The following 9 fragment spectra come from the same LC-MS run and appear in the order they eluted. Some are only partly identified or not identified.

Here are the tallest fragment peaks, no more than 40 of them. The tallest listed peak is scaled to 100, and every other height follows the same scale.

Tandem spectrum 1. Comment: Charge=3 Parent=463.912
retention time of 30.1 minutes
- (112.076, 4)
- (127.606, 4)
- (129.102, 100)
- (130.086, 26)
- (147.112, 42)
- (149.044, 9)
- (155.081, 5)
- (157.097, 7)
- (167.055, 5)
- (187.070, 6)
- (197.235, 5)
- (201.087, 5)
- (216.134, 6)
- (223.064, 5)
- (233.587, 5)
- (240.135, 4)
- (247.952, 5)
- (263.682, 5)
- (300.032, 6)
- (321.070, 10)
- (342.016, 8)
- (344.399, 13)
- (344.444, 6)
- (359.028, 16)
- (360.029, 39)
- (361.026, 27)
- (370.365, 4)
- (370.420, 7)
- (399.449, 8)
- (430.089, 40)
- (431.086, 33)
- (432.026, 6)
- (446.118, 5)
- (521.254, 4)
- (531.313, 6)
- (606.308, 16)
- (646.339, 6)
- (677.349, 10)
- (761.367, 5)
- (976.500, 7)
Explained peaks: 129.10 (y1-H2O), 147.11 (y1), 130.09 (y1-NH3), 976.50 (y9)
Likeliest peptide: KVDASTGPETKEK
Confidence in the match: 0.60
Other possibilities: QRSDGTKGQWVK, 0.10; none of these, 0.30

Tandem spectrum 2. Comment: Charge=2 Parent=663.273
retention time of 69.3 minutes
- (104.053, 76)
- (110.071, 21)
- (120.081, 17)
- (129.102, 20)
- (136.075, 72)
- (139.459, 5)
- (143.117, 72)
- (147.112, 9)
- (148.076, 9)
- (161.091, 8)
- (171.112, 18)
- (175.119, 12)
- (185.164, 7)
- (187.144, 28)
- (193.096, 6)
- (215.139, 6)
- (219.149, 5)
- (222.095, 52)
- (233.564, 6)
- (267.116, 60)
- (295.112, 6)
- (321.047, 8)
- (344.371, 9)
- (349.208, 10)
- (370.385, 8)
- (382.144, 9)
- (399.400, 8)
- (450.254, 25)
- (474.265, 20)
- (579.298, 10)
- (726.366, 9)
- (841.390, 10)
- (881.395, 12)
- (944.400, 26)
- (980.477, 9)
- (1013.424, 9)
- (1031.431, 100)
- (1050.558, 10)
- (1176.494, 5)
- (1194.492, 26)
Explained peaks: 1031.43 (y9), 104.05 (imm M), 136.08 (imm Y), 267.12 (a2), 944.40 (y8), 1194.49 (y10), 450.25 (y4), 129.10 (y1-H2O), 120.08 (imm F), 579.30 (y5), 349.21 (y3), 841.39 (y7), 147.11 (y1), 726.37 (y6), 1013.42 (y9-H2O), 382.14 (b3), 295.11 (b2), 1176.49 (y10-H2O)
Likeliest peptide: MYSCDFETTTK
Confidence in the match: 0.99
Other possibilities: none close

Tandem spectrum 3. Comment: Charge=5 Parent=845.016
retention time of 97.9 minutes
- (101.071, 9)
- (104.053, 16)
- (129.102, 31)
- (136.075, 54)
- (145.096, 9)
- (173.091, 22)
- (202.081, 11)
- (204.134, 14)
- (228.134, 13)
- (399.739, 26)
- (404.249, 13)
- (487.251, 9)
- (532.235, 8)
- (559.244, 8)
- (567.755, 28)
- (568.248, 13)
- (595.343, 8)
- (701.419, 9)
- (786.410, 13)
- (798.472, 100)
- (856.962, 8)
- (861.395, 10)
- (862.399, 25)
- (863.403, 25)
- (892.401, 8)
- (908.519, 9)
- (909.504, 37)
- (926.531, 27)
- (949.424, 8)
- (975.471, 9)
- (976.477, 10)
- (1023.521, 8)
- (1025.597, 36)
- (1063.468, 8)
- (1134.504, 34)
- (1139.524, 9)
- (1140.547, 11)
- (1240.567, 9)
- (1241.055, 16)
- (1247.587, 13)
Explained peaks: 798.47 (y8), 136.08 (imm Y), 909.50 (y9-NH3), 1025.60 (y10), 1134.50 (b11), 129.10 (y1-H2O), 567.76 (b11²⁺), 926.53 (y9), 399.74 (y8²⁺), 173.09 (int. TA), 104.05 (imm M), 204.13 (y2), 228.13 (int. NI), 404.25 (y4), 1247.59 (b12), 202.08 (int. SN), 145.10 (int. TA-CO), 701.42 (y7), 908.52 (y9-H2O), 1240.57 (b22²⁺), 101.07 (imm Q), 1063.47 (b10), 559.24 (b11-NH3²⁺), 532.24 (b10²⁺), 949.42 (b9), 595.34 (int. PPTVTV), 892.40 (b8)
Likeliest peptide: KPTDAESYGNAIYIANHQNNYDMVTASNIVQPPTVTVGK
Confidence in the match: 0.90
Other possibilities: none close

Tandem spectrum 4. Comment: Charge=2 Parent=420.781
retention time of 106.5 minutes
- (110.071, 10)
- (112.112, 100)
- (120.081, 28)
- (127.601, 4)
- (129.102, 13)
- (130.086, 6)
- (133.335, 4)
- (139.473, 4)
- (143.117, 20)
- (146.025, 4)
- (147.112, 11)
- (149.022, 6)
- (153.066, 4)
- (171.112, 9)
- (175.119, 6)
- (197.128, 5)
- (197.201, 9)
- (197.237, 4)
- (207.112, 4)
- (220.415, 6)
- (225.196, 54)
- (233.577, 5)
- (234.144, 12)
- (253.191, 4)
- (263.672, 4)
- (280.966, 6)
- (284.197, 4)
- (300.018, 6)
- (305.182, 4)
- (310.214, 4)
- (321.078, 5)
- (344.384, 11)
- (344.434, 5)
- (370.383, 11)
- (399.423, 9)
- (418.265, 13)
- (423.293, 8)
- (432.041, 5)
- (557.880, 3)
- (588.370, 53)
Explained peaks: 418.27 (y4), 129.10 (y1-H2O), 147.11 (y1), 423.29 (b4), 130.09 (y1-NH3), 310.21 (b3)
Likeliest peptide: VLPLSLAK
Confidence in the match: 0.85
Other possibilities: none of these, 0.15

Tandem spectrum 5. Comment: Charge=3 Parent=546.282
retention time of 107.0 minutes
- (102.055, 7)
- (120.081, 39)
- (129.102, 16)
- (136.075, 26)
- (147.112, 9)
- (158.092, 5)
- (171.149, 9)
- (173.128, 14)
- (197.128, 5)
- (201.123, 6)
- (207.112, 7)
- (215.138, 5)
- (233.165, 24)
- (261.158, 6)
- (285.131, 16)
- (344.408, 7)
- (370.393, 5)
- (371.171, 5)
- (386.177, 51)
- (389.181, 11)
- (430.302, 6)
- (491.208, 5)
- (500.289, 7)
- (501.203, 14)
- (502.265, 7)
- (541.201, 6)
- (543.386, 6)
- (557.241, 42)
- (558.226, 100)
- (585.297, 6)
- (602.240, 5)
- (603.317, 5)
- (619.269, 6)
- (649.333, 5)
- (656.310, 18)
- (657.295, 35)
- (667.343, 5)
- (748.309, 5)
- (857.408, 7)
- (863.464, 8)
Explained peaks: 136.08 (imm Y), 129.10 (y1-H2O), 147.11 (y1), 500.29 (b5), 102.06 (imm E), 261.16 (y3), 619.27 (y6), 748.31 (y7), 602.24 (y6-NH3), 491.21 (y5)
Likeliest peptide: ICIVALYLEQDDGGK
Confidence in the match: 0.90
Other possibilities: none close

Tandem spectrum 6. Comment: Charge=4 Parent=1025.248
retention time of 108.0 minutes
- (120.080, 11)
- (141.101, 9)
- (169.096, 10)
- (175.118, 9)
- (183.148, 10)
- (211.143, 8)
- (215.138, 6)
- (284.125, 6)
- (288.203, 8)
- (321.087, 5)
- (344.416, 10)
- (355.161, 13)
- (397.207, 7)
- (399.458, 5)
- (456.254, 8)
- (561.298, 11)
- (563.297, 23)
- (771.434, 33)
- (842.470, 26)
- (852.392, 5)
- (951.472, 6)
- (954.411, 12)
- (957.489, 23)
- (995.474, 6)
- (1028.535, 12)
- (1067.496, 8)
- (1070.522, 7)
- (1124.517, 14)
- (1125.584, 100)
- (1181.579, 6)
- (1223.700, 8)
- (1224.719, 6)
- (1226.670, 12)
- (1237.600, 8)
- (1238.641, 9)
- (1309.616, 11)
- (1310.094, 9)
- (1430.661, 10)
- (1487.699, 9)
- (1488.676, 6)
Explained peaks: 1125.58 (y11), 771.43 (y7), 842.47 (y8), 957.49 (y9), 563.30 (y11²⁺), 355.16 (int. PADA), 1028.54 (y10), 120.08 (imm F), 561.30 (y5), 1430.66 (b27²⁺), 183.15 (int. LP-CO), 169.10 (int. PA), 141.10 (int. PA-CO), 175.12 (y1), 288.20 (y2), 211.14 (int. LP), 456.25 (b4), 397.21 (int. LPAD), 1070.52 (b10), 284.13 (int. GEP), 1181.58 (y23²⁺)
Likeliest peptide: LRGEPSEGMLCSFSELGISDDHSGIIELPADAPIGTDIR
Confidence in the match: 0.90
Other possibilities: none close

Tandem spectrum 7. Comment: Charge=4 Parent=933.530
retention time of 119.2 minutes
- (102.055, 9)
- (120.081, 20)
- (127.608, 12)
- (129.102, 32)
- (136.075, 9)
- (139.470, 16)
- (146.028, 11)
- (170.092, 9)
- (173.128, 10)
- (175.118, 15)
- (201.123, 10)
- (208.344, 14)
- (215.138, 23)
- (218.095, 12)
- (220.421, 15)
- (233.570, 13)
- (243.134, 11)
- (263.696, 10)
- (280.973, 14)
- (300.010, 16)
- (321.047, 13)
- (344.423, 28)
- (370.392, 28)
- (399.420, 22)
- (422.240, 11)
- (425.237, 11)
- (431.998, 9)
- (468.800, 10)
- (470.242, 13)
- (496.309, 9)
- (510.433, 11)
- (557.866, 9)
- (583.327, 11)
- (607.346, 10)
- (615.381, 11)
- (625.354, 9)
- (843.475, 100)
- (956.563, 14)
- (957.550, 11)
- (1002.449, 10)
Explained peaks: 843.48 (y8), 129.10 (y1-H2O), 215.14 (a2), 956.56 (y9), 470.24 (int. PMAGL), 615.38 (y6), 425.24 (b4-H2O), 422.24 (y8²⁺), 243.13 (b2), 583.33 (int. PMAGLI), 102.06 (imm E), 625.35 (b6-H2O)
Likeliest peptide: LESITVLPADDKGPVSVTKIIDGAELLIPMAGLINK
Confidence in the match: 0.60
Other possibilities: none of these, 0.40

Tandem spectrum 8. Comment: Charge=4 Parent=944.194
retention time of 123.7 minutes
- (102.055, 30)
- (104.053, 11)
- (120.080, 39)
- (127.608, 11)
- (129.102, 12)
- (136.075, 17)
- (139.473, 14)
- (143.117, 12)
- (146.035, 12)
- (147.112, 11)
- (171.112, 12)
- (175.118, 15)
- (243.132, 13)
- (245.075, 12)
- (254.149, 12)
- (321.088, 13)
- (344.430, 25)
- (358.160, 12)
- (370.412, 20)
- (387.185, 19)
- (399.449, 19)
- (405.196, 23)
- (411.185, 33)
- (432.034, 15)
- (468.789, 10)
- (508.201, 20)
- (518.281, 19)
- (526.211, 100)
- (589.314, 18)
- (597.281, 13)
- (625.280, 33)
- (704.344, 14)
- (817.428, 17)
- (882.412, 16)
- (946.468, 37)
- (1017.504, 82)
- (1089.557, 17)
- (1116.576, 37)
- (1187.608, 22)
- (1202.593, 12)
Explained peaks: 526.21 (b5), 1017.50 (y9), 120.08 (imm F), 946.47 (y8), 1116.58 (y10), 625.28 (b6), 411.19 (b4), 102.06 (imm E), 405.20 (y3), 1187.61 (y11), 508.20 (b5-H2O), 387.19 (y3-H2O), 518.28 (y4), 589.31 (y5), 817.43 (y7), 882.41 (b9), 704.34 (y6), 243.13 (int. LE), 597.28 (a6), 171.11 (int. GL), 129.10 (y1-H2O), 254.15 (a3), 143.12 (int. GL-CO), 358.16 (int. LED), 245.08 (int. ED), 147.11 (y1)
Likeliest peptide: (pyro)-QGLEDVSGLLELAVEADDEETFNEAVAELDALEEK
Confidence in the match: 0.90
Other possibilities: none close

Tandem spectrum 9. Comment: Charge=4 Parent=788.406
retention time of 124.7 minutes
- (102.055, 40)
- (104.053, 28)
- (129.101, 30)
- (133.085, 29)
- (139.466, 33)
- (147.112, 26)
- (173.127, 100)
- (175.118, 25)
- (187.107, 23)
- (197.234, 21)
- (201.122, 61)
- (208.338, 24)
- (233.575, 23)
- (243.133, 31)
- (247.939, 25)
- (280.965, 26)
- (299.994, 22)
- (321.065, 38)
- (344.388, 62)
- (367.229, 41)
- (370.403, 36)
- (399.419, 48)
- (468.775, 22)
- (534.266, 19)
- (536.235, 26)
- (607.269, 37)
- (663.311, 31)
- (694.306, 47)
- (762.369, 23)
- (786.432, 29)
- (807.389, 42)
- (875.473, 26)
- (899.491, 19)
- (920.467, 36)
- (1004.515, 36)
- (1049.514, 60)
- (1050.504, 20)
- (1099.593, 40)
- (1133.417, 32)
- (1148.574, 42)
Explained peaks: 173.13 (a2), 201.12 (b2), 1049.51 (y9), 694.31 (y6), 1148.57 (y10), 807.39 (y7), 102.06 (imm E), 1099.59 (b10), 607.27 (y5), 920.47 (y8), 243.13 (int. IE), 129.10 (y1-H2O), 786.43 (b7), 104.05 (imm M), 147.11 (y1), 536.24 (y4), 187.11 (int. SV)
Likeliest peptide: SITKDQIIEAVAAMSVMDVVELISAMEEK
Confidence in the match: 0.90
Other possibilities: none close

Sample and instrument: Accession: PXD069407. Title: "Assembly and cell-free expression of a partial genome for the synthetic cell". A multicistronic plasmid carrying several genes relevant to a synthetic cell, forming a partial minimal genome, was expressed in the recombinant PURE cell-free system. Conditions of this sample: material: cell-free expression reaction (PURE system); time: 16 h at 37 °C; extract: tryptic digest. Enzymatic digestion was performed using trypsin. The mass spectrometer used for acquisition was Q Exactive.